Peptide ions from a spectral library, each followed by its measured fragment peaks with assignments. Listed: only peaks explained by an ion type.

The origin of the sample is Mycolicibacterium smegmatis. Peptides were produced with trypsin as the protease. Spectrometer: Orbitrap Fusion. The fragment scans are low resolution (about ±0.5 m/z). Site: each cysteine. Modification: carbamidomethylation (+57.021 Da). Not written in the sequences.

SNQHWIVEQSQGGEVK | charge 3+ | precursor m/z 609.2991
129.13 53 y1-H2O
147.13 44 y1
159.07 30 Imm-W
246.21 41 y2
327.15 21 b5^2
432.15 21 y4
439.27 16 a4
467.15 56 b4
489.32 100 y5
490.35 18 y5 iso1
617.37 23 y6
625.29 23 a5
653.27 84 b5
654.30 35 b5 iso1
704.40 84 y7
705.35 31 y7 iso1
749.35 18 b6-NH3 or y13^2
766.37 97 b6
767.40 25 b6 iso1
815.42 36 y8-NH3
832.52 22 y8
865.44 47 b7
866.45 24 b7 iso1
943.51 17 y9-H2O
961.50 33 y9
1060.61 23 y10
Certainty: confident